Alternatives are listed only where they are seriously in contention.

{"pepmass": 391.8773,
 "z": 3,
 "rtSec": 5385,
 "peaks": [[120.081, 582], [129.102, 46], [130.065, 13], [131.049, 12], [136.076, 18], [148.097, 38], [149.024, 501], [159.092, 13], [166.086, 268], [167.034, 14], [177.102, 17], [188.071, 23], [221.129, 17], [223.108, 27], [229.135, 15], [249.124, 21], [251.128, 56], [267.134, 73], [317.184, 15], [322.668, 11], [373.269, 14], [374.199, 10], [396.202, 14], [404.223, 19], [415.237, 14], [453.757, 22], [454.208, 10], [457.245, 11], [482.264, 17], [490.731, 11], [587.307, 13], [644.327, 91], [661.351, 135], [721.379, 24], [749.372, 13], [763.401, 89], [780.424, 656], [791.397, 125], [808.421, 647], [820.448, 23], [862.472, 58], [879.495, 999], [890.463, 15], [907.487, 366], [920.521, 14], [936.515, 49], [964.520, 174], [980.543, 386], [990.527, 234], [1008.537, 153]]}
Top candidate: RSRGFGFVTF, secure, 99%
Modifications: none; Monoisotopic mass: 1172.6091 Da; Precursor mass error: +0.8 ppm; Matched intensity: 78%; Measured neutral mass: 1172.610 Da; Order not fixed by the main ion series: R1-G4, F5-G6
Annotation: 166.086 y(1), 267.134 y(2), 229.135 b(4) 2+, 661.351 b(6), 808.421 b(7), 907.487 b(8), 1008.537 b(9), 249.124 y(2)-H2O, 587.307 b(5)-NH3, 644.327 b(6)-NH3, 322.668 b(6)-NH3 2+, 791.397 b(7)-NH3, 396.202 b(7)-NH3 2+, 890.463 b(8)-NH3, 990.527 b(9)-H2O, 780.424 a(7), 879.495 a(8), 980.543 a(9), 120.081 immonium F

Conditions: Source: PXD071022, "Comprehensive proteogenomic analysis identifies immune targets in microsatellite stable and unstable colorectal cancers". Species sampled: Homo sapiens. These are peptides measured without any protease digest. Tandem mass spectra were obtained on Orbitrap Ascend.